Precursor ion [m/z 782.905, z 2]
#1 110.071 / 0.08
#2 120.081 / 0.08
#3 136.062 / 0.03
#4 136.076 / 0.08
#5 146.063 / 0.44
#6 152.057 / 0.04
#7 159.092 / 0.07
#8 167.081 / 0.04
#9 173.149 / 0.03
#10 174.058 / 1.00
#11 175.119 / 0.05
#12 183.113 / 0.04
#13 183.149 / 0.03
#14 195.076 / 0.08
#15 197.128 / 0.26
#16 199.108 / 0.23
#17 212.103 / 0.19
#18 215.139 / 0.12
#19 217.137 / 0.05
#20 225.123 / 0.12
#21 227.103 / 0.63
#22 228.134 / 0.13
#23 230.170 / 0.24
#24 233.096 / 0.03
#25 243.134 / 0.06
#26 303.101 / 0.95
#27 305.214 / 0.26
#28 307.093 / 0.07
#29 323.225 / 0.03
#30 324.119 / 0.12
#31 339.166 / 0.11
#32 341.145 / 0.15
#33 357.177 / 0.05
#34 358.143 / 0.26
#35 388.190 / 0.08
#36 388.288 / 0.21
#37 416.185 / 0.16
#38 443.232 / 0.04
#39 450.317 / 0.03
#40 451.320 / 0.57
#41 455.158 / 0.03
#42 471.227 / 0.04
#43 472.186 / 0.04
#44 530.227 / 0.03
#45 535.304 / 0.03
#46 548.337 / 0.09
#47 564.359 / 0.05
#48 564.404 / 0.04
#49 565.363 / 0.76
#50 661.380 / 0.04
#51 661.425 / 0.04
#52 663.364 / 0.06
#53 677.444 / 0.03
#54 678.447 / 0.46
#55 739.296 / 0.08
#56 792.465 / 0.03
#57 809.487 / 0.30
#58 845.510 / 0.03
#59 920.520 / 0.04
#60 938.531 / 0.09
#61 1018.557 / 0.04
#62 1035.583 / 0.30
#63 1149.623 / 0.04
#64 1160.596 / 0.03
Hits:
- (ac)-MEINPEMLNK(tmtpro) - 99%
Mods: acetylation on the N-terminus and a TMTpro tag on K10
Calculated monoisotopic mass: 1563.7961 Da
Backbone bonds with an ion: 9 of 9
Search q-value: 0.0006
Source protein: Ubiquitin carboxyl-terminal hydrolase isozyme L1 (UCHL1, P09936)
Organism: Homo sapiens
Precursor neutral mass: 1563.795 Da
Residues whose order the peaks leave open: none
Marked peaks: 146.06 -> a1 | 174.06 -> b1 | 199.11 -> PE-28 internal | 212.10 -> NP internal | 215.14 -> EI-28 internal | 225.12 -> EI-18 internal | 227.10 -> PE internal | 228.13 -> IN internal | 243.13 -> EI internal | 303.10 -> b2 | 305.21 -> tag ion | 339.17 -> EIN-18 internal | 341.15 -> NPE internal | 357.18 -> EIN internal | 358.14 -> PEM internal | 388.19 -> a3 | 416.19 -> b3 | 451.32 -> y1 | 471.23 -> PEML internal | 472.19 -> NPEM internal | 530.23 -> b4 | 548.34 -> y2-17 | 565.36 -> y2 | 661.43 -> y3-17 | 678.45 -> y3 | 739.30 -> b6-17 | 792.47 -> y4-17 | 809.49 -> y4 | 920.52 -> y5-18 | 938.53 -> y5 | 1018.56 -> y6-17 | 1035.58 -> y6 | 1149.62 -> y7

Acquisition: Sample species: Homo sapiens. The enzyme used for digestion was trypsin. Measured on Orbitrap Exploris 480 (HCD).